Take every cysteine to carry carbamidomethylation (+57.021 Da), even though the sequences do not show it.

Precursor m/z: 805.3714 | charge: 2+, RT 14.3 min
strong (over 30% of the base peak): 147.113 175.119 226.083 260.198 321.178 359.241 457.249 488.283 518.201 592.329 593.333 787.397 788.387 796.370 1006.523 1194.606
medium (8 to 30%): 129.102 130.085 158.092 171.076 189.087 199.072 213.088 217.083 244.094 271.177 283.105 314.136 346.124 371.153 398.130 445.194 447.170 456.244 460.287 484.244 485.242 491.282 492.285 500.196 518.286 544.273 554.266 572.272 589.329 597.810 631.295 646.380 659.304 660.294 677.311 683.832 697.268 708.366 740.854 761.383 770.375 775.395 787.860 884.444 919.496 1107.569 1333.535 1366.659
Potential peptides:
- ENGDSTSLCKEELK, probability 0.99
PTMs: only the fixed ones
Formula: C64H108N18O28S
Calculated mass: 1608.7301 Da
Error: -1.2 ppm
Bond coverage: 10 of 13
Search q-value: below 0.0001
From protein: Repetin (RPTN, A0A3Q1M4I0)
Protein's organism: Bos taurus
Observed mass: 1608.728 Da
Order not shown by the fragments: G3-D4, L8-C9
Annotated peaks:
147.113	y1
260.198	y2
518.286	y4
646.380	y5
919.496	y7
1006.523	y8
1107.569	y9
1194.606	y10
597.810	y10 2+
1366.659	y12
683.832	y12 2+
740.854	y13 2+
244.094	b2
129.102	y1-H2O
130.085	y1-NH3
226.083	b2-H2O
283.105	b3-H2O
398.130	b4-H2O
1333.535	b12-NH3
796.370	parent-H2O 2+

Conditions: The sample was prepared from Bos taurus. Sample conditions: strain: Holstein; material: rumen epithelium. Proteins were subjected to digestion with trypsin. These are HCD spectra acquired on Q Exactive HF.